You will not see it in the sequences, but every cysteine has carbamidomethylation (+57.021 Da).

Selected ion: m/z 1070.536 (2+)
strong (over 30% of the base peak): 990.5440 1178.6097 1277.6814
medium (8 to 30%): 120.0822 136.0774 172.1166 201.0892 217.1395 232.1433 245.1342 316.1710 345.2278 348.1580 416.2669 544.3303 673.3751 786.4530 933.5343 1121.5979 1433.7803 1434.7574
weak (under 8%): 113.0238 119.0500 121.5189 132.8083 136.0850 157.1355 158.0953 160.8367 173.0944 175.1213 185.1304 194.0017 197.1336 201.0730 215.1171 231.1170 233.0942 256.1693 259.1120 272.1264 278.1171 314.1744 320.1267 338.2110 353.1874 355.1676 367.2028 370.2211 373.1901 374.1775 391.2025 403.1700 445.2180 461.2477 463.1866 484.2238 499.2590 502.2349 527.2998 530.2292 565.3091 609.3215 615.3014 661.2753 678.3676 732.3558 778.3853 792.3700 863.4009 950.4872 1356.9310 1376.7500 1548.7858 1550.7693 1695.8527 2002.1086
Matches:
* MLAEFDGVVGMGFIEQAIGR	almost certain
Mods: none
Calculated monoisotopic mass: 2139.0493 Da
Matched intensity: 77%
Bond coverage: 18 of 19
Protein match: Renin (REN, P00797)
Protein's organism: Homo sapiens
Precursor neutral mass: 2139.057 Da
Order taken from the database: M1-L2
Interpreted peaks:
120.0822,F immonium
157.1355,int. LA-CO
158.0953,y1-NH3+
173.0944,int. AE-CO
175.1213,y1+
185.1304,int. LA
201.0892,int. AE
215.1171,y2-NH3+
217.1395,a2+
232.1433,y2+
245.1342,b2+
256.1693,int. GVV
272.1264,int. DGV
314.1744,int. LAE
316.1710,b3+
320.1267,int. FDG
345.2278,y3+
348.1580,int. AEF
416.2669,y4+
445.2180,b4+
461.2477,int. LAEF
463.1866,int. AEFD
527.2998,y5-NH3+
544.3303,y5+
673.3751,y6+
786.4530,y7+
863.4009,b8+
933.5343,y8+
990.5440,y9+
1121.5979,y10+
1178.6097,y11+
1277.6814,y12+
1376.7500,y13+
1433.7803,y14+
1548.7858,y15+
1695.8527,y16+

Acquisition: The sample under study is from Homo sapiens. Fragmented by HCD.